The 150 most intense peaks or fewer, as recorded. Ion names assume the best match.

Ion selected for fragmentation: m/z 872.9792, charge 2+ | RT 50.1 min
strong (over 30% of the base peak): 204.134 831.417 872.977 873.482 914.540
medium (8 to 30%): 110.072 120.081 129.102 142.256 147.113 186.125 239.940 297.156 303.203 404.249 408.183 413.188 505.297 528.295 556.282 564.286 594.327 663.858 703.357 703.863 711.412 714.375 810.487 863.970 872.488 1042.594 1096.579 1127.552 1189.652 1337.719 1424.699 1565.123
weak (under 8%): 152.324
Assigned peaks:
y(1) +K: 147.11
y(2) +G: 204.13
y(3) +V: 303.20
y(4) +T: 404.25
y(5) +T: 505.30
y(9): 914.54
y(10) +Q: 1042.59
y(11) +F: 1189.65
y(12)^2+ +H: 663.86
y(13)^2+ +T: 714.38
b(5): 556.28
b(6) +F: 703.36
b(7) +Q: 831.42
b(10) +PAQ: 1127.55
b(10)^2+: 564.29
y(1)-18: 129.10
y(2)-18: 186.13
a(5): 528.30
precursor-18^2+: 863.97
int. QPA: 297.16
H immonium: 110.07
F immonium: 120.08
What it could be:
1. LGFTHFQPAQLTTVGK	99%
PTMs: none
Calculated monoisotopic mass: 1743.9308 Da
Explained intensity: 55%
Bond coverage: 11 of 15
Source protein: Adenylosuccinate lyase (ADSL, P30566)
Location: 155-170
Measured neutral mass: 1743.944 Da
Termini: one end was not made by the enzyme
Order not fixed by the main ion series: L1-F3, P8-Q10

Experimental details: Derived from Homo sapiens. Enzyme: trypsin. Precursors were fragmented using HCD; instrument: Q Exactive.